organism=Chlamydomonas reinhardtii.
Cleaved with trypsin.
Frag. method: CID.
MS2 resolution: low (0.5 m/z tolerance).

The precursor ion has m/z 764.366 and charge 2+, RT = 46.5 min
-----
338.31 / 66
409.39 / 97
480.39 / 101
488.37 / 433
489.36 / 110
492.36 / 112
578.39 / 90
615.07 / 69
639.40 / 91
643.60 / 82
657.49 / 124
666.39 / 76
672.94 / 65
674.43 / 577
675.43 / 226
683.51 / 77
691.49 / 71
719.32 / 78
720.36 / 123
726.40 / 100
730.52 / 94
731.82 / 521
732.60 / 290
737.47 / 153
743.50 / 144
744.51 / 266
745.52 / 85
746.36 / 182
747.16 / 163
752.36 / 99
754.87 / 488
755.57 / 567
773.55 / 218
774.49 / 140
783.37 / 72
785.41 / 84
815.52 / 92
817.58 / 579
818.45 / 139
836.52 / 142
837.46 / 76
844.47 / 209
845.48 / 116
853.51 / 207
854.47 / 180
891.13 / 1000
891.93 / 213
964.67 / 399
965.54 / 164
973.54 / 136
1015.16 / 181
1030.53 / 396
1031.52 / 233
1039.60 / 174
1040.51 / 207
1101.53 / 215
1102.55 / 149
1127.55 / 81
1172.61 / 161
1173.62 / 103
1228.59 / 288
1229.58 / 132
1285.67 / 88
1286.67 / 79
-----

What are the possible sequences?
WITSGEYIQMSGR, firm

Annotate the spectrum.
488.37  b4
489.36  b4 13C
492.36  y8++
578.39  y5
615.07  y11++
674.43  b6
675.43  b6 13C
691.49  y6
755.57  prec-H2O++
854.47  y7
1040.51  y9
1127.55  y10
1228.59  y11
1229.58  y11 13C

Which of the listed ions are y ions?
y5, y6, y7, y8, y9, y10 and y11.

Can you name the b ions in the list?
b4 and b6.

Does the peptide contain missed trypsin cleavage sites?
Zero missed sites.